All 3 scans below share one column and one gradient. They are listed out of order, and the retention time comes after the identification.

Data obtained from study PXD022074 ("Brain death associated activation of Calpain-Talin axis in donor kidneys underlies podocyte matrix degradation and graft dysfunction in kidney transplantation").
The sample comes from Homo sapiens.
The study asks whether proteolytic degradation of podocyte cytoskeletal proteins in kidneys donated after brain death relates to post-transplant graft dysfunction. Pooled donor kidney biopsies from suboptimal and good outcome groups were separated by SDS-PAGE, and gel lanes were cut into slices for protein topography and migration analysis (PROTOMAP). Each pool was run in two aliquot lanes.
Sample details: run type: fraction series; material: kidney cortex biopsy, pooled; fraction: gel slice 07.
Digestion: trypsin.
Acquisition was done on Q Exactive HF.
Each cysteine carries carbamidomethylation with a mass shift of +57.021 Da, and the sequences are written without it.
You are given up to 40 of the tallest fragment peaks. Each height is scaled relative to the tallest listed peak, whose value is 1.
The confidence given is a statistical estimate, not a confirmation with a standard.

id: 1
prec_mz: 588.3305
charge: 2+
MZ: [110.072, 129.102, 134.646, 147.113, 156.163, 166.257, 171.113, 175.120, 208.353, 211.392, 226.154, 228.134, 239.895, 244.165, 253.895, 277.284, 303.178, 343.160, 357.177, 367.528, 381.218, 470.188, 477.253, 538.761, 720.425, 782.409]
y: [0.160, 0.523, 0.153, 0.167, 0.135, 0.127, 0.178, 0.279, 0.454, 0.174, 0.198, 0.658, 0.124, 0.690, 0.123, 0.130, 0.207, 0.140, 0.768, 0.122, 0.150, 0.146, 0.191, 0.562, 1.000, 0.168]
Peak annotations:
110.072,imm(H)
129.102,y1-18
147.113,y1
226.154,y2-18
228.134,b2
244.165,y2
343.160,internal-NEV
357.177,b3
477.253,y4-18
Putative peptide: LNEVPKNHPK
Probability correct: 99%
Not ruled out: none found
Retention time: 20.8 min

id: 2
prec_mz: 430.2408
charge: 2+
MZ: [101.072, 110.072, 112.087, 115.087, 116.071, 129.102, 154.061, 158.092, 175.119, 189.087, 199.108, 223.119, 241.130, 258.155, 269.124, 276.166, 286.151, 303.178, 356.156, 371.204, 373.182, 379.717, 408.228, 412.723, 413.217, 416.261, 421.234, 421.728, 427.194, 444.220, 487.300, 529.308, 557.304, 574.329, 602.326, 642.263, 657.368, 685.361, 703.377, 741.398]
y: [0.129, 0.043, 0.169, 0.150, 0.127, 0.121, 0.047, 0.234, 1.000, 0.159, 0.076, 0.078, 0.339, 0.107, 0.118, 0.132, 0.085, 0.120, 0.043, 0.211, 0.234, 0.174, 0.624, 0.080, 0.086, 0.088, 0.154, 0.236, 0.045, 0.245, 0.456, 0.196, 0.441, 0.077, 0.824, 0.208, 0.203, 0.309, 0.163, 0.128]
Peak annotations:
101.072,imm(Q)
112.087,imm(R-17)
158.092,y1-17
175.119,y1
241.130,b2-17
258.155,b2
286.151,y2-17
303.178,y2
356.156,b3-17
371.204,y6-17^2+
373.182,b3
379.717,y6^2+
416.261,y3
421.234,parent-18^2+
421.728,parent-17^2+
427.194,b4-17
444.220,b4
487.300,y4
529.308,a5
557.304,b5
602.326,y5
657.368,a6
685.361,b6
741.398,y6-17
Putative peptide: TRDALQR
Probability correct: 99%
Not ruled out: none found
Retention time: 20.6 min

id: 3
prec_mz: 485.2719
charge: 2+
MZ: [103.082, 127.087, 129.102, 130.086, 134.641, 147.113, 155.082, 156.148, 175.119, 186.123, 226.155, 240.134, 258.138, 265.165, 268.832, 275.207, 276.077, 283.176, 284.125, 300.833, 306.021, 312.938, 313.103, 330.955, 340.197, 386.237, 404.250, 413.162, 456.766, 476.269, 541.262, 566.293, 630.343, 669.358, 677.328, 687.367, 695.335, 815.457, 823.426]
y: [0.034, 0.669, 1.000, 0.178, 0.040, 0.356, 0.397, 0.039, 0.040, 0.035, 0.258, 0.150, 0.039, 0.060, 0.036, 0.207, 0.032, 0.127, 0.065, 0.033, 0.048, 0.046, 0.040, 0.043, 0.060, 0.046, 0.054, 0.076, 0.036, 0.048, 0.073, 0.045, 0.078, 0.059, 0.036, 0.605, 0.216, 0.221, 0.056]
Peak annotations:
127.087,a2
129.102,y1-18
130.086,y1-17
147.113,y1
155.082,b2
186.123,internal-KG
226.155,internal-PK
265.165,b3-18
275.207,y2
283.176,b3
284.125,internal-GPE
340.197,b4
386.237,y3-18
404.250,y3
456.766,y8^2+
476.269,parent-18^2+
566.293,b6
630.343,y5
669.358,y6-18
677.328,b7-18
687.367,y6
695.335,b7
815.457,y7
823.426,b8
Putative peptide: GPKGPEEKK
Probability correct: 99%
Not ruled out: none found
Retention time: 17.4 min